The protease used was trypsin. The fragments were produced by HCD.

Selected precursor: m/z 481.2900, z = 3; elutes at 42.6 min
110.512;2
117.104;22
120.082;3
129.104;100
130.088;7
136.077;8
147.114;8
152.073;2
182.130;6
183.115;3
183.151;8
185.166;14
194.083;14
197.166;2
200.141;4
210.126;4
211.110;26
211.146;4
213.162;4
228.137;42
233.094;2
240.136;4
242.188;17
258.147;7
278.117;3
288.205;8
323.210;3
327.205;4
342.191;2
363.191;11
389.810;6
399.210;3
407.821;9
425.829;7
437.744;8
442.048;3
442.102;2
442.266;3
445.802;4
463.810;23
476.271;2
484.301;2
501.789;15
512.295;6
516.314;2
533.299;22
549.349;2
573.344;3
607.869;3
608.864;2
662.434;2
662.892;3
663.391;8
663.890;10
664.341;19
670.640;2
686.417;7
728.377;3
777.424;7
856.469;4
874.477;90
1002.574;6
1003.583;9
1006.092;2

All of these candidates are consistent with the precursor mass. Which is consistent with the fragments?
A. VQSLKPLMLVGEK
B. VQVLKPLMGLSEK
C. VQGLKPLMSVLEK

VQVLKPLMGLSEK (B). b and y ions matched: 4 for A, 13 for B and 3 for C.

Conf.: 99%
Explained peaks:
m/z 129.104: y1-H2O
m/z 130.088: y1-NH3
m/z 147.114: y1
m/z 183.151: int PL-CO
m/z 185.166: int VL-CO
m/z 200.141: a2
m/z 210.126: b2-H2O
m/z 211.110: b2-NH3
m/z 211.146: int PL
m/z 213.162: int VL
m/z 228.137: b2
m/z 242.188: int LK
m/z 258.147: y2-H2O
m/z 327.205: b3
m/z 342.191: int PLM
m/z 363.191: y3
m/z 399.210: int PLMG
m/z 437.744: y8(2+)
m/z 476.271: y4
m/z 501.789: y9(2+)
m/z 512.295: int PLMGL
m/z 533.299: y5
m/z 607.869: y11(2+)
m/z 662.892: y12-H2O(2+)
m/z 663.391: y12-NH3(2+)
m/z 663.890: y12-NH3(2+)+i
m/z 664.341: y6
m/z 777.424: y7
m/z 856.469: y8-H2O
m/z 874.477: y8
m/z 1002.574: y9